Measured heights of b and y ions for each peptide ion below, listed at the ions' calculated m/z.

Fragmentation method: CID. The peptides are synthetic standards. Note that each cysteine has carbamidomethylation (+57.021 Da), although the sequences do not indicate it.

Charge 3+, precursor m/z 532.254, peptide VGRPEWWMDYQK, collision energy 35
275.171[1] <y2>
313.198[4] <b3>
342.655[15] <y5(2+)>
363.190[21] <b6(2+)>
435.694[25] <y6(2+)>
438.235[12] <y3>
456.230[82] <b7(2+)>
521.750[46] <b8(2+)>
539.294[8] <b5>
553.262[59] <y4>
579.263[18] <b9(2+)>
641.782[2] <y9(2+)>
660.795[5] <b10(2+)>
684.302[100] <y5>
719.832[5] <y10(2+)>
724.824[11] <b11(2+)>
725.373[55] <b6>
748.343[28] <y11(2+)>
870.381[19] <y6>
911.452[16] <b7>

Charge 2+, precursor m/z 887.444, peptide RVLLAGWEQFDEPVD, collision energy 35
330.166[41] <y3>
369.261[7] <b3>
459.209[7] <y4>
482.345[13] <b4>
527.296[1] <b9(2+)>
553.382[17] <b5>
574.235[4] <y5>
610.404[7] <b6>
658.343[5] <b11(2+)>
721.304[12] <y6>
722.865[12] <b12(2+)>
771.391[26] <b13(2+)>
796.483[29] <b7>
820.925[86] <b14(2+)>
849.362[14] <y7>
925.525[18] <b8>
978.405[14] <y8>
1053.584[23] <b9>
1164.484[3] <y9>
1200.652[23] <b10>
1221.506[13] <y10>
1292.543[8] <y11>
1315.679[23] <b11>
1405.627[5] <y12>
1444.722[100] <b12>
1518.711[3] <y13>

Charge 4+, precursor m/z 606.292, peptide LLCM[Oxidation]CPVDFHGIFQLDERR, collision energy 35
227.175[17] <b2>
230.635[21] <y3(2+)>
387.206[8] <b3>
424.227[12] <y10(3+)>
473.249[100] <y11(3+)>
511.592[17] <y12(3+)>
534.241[8] <b4>
538.796[4] <y8(2+)>
544.615[8] <y13(3+)>
567.307[25] <y9(2+)>
576.965[42] <y14(3+)>
630.309[54] <y15(3+)>
635.836[12] <y10(2+)>
679.321[42] <y16(3+)>
694.272[8] <b5>
709.370[21] <y11(2+)>
766.884[38] <y12(2+)>
770.359[17] <y18(3+)>
816.432[8] <y6>
864.944[71] <y14(2+)>
944.960[33] <y15(2+)>
981.949[12] <b16(2+)>
1005.420[12] <b8>